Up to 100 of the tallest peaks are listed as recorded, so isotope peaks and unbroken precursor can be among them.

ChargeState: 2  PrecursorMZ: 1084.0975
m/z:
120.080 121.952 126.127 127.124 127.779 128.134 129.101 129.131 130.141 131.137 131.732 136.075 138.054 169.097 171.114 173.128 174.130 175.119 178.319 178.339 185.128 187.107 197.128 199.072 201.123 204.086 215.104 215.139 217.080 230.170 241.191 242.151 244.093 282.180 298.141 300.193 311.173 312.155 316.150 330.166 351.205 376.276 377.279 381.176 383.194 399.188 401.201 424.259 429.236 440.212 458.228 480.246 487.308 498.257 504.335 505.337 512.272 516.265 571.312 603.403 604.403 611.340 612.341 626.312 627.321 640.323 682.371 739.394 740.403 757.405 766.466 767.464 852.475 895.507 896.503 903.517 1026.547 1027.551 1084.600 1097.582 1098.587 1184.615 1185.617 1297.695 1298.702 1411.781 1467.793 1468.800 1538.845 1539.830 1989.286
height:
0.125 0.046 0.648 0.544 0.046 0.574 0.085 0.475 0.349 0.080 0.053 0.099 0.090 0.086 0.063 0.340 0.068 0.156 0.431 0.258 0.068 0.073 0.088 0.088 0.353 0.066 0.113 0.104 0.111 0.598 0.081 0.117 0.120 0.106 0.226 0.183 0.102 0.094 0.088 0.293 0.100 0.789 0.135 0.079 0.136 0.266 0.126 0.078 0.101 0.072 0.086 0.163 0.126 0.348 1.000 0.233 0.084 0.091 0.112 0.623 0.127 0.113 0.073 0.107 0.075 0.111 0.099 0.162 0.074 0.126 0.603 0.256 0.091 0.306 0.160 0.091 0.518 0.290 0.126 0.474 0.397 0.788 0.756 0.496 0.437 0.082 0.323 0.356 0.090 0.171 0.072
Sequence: SIVSELAGLLSAMEYVQK(+229.16), probability 0.99
Modified residues: a TMT 6/10/11-plex tag on K18; Molecular formula: C94[13C]4H164N21[15N]O30S; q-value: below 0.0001; Precursor neutral mass: 2166.180 Da; Order not fixed by the main ion series: S1-I2, S4-E5
What each peak is: 376.28 = y1, 504.34 = y2, 603.40 = y3, 766.47 = y4, 895.51 = y5, 1026.55 = y6, 1097.58 = y7, 1184.62 = y8, 1297.70 = y9, 1467.79 = y11, 1538.85 = y12, 201.12 = b2, 300.19 = b3, 516.27 = b5, 757.41 = b8, 487.31 = y2-NH3, 282.18 = b3-H2O, 498.26 = b5-H2O, 611.34 = b6-H2O, 682.37 = b7-H2O, 739.39 = b8-H2O, 852.48 = b9-H2O, 173.13 = a2, 169.10 = VS-H2O internal, 171.11 = GL internal, 185.13 = LA internal, 187.11 = VS internal, 199.07 = SE-H2O internal, 217.08 = SE internal, 242.15 = LAG internal, 298.14 = VSE-H2O internal, 312.16 = SEL-H2O internal, 316.15 = VSE internal, 330.17 = SEL internal, 401.20 = SELA internal, 429.24 = IVSE internal, 136.08 = imm Y, 230.17 = tag ion, 126.13 = reporter, 127.12 = reporter, 128.13 = reporter, 129.13 = reporter, 130.14 = reporter, 131.14 = reporter, 174.13 = a2 M+1, 377.28 = y1 M+1, 505.34 = y2 M+1, 604.40 = y3 M+1, 612.34 = b6-H2O M+1, 740.40 = b8-H2O M+1, 767.46 = y4 M+1, 896.50 = y5 M+1, 1027.55 = y6 M+1, 1098.59 = y7 M+1, 1185.62 = y8 M+1, 1298.70 = y9 M+1, 1468.80 = y11 M+1

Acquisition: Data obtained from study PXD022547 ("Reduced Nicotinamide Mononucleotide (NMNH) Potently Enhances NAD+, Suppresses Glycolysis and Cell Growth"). Sample organism: Homo sapiens. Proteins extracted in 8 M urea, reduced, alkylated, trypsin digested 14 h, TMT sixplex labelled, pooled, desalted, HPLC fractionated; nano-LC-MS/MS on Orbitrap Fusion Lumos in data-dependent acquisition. Experimental condition: material: cultured cells. Protease: trypsin. MS/MS on Orbitrap Fusion Lumos, fragmentation by HCD.